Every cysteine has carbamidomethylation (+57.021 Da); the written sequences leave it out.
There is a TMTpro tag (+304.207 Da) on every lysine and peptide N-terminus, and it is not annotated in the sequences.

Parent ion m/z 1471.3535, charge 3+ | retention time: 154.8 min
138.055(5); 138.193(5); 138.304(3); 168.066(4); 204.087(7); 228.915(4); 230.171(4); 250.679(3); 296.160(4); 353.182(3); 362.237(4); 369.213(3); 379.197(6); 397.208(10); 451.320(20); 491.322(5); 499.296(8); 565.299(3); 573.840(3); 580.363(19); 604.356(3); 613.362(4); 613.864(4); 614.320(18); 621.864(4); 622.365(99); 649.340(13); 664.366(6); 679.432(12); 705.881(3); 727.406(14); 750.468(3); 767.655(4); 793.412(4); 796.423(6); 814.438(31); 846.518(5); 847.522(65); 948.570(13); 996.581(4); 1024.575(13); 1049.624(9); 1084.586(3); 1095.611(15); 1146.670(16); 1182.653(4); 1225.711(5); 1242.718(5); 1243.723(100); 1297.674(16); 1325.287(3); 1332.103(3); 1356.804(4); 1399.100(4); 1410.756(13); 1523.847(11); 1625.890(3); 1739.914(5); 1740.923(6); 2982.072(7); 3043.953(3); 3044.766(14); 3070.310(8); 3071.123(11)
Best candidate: GHDLSPLASDILTNTS(+79.97)GS(+79.97)MDEGDDYLPPTTPAVEK (very weak, 25%); GHDLSPLASDILT(+79.97)NTS(+79.97)GSMDEGDDYLPPTTPAVEK (very weak, 15%); GHDLSPLASDILT(+79.97)NTSGS(+79.97)MDEGDDYLPPTTPAVEK (very weak, 15%); GHDLSPLASDILTNT(+79.97)SGS(+79.97)MDEGDDYLPPTTPAVEK (very weak, 10%)
Ion assignments (best match):
- 296.160: int(PPT)
- 362.237: b1
- 369.213: int(SPLA)
- 397.208: int(PPTT)
- 451.320: y1
- 499.296: b2
- 565.299: int(PPTTPA)
- 573.840: y8++
- 580.363: y2
- 613.362: y9-H2O++
- 613.864: y9-H2O++ 13C
- 614.320: b3
- 622.365: y9++
- 649.340: b10++
- 679.432: y3
- 705.881: b11++
- 727.406: b4
- 750.468: y4
- 796.423: b5-H2O
- 814.438: b5
- 847.522: y5
- 948.570: y6
- 996.581: a7
- 1024.575: b7
- 1049.624: y7
- 1095.611: b8
- 1146.670: y8
- 1182.653: b9
- 1225.711: y9-H2O
- 1243.723: y9
- 1297.674: b10
- 1356.804: y10
- 1410.756: b11
- 1523.847: b12

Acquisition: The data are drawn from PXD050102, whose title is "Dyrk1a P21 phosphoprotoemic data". Sampled organism(s): Mus musculus. Proteins were proteolysed with trypsin. The fragmentation method was HCD, and the measurements were made on Orbitrap Fusion.